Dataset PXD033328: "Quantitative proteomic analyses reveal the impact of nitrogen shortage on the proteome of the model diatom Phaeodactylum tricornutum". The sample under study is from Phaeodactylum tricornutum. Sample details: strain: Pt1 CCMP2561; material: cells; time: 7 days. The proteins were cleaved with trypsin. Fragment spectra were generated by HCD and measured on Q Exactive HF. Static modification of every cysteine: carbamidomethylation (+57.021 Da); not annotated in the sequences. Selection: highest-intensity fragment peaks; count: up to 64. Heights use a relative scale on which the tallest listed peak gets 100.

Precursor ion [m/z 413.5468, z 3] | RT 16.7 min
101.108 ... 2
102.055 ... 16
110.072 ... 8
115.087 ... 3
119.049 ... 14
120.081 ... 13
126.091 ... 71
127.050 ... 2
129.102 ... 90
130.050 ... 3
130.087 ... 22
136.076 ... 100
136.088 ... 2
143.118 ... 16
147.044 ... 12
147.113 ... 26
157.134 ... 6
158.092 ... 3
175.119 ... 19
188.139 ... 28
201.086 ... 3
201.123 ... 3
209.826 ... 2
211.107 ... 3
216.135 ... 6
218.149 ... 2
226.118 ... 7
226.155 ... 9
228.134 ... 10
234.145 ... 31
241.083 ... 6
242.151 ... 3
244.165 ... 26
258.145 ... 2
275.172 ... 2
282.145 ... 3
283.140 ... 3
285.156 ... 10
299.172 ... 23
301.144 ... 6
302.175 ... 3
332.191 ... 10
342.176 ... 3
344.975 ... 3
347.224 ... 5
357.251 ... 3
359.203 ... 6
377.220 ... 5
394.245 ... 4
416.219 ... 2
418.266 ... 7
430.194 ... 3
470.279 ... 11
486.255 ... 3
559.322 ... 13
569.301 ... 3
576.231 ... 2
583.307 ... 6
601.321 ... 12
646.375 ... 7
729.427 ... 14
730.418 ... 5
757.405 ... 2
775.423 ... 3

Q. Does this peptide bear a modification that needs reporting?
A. Negative.

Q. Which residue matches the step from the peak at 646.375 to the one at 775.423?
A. The step is 129.048; glutamate (E) has residue mass 129.043 and matches it.

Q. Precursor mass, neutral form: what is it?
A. Using (m/z − 1.00728) × 3, the mass is 1237.619 Da.

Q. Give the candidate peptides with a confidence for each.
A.
1. YGDKEVEAISK, 0.99

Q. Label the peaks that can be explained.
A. immonium Y = 136.076 | y1-H2O = 129.102 | y2 = 234.145 | y1 = 147.113 | y1-NH3 = 130.087 | immonium E = 102.055 | y4 = 418.266 | y6 = 646.375 | y2-H2O = 216.135 | y7 = 775.423 | int. GDKE = 430.194 | y4-NH3^2 = 201.123 | int. KEVE = 486.255 | immonium K = 101.108 | y7-H2O = 757.405 | b5-NH3 = 576.231